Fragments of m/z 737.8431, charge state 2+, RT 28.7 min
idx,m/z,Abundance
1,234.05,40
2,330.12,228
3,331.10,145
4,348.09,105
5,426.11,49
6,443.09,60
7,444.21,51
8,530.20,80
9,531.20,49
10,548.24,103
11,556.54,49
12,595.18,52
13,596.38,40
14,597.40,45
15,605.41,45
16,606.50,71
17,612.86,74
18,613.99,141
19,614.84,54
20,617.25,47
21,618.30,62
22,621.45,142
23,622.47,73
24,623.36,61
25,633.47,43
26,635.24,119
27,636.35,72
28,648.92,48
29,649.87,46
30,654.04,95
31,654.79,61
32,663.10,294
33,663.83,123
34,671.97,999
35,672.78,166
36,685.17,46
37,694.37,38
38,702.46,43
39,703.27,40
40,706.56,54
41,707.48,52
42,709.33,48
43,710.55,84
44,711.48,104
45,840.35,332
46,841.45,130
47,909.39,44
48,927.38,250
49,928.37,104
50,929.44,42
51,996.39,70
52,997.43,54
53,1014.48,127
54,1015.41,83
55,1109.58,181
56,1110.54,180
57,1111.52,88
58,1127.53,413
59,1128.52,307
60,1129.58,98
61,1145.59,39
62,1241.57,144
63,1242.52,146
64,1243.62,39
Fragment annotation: 234.05 is y2, 330.12 is b3, 348.09 is y3, 548.24 is y5-H2O, 595.18 is b5, 613.99 is y11-H2O++, 621.45 is b11++, 635.24 is y6-H2O, 671.97 is b12++, 709.33 is b6, 909.39 is b8, 1109.58 is b10-H2O, 1127.53 is b10, 1128.52 is b10 M+1, 1145.59 is y10, 1241.57 is b11
Shortlist:
1) MVVQHNLSAM(+15.99)NTN (prob. 0.75)
2) M(+15.99)VVQHNLSAMNTN (prob. 0.20)
These differ only in where the modification sits.

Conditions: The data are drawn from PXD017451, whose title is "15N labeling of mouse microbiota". The study follows the in vivo turnover of gut microbiota proteins in mice by feeding a 15N-labelled diet and collecting stool over 10 time points. Heavy-labelled samples were mixed 1:1 with an unlabelled day 0 reference and analysed by metaproteomics with protein stable isotope probing. Recorded for this sample: organism: Mus musculus gut microbiota; material: stool; treatment: 15N-labelled diet; mixture: labelled sample plus unlabelled day 0 reference. Protease used: trypsin. Which instrument and fragmentation? LTQ Orbitrap Elite and CID. Fragment tolerance: 0.5 m/z.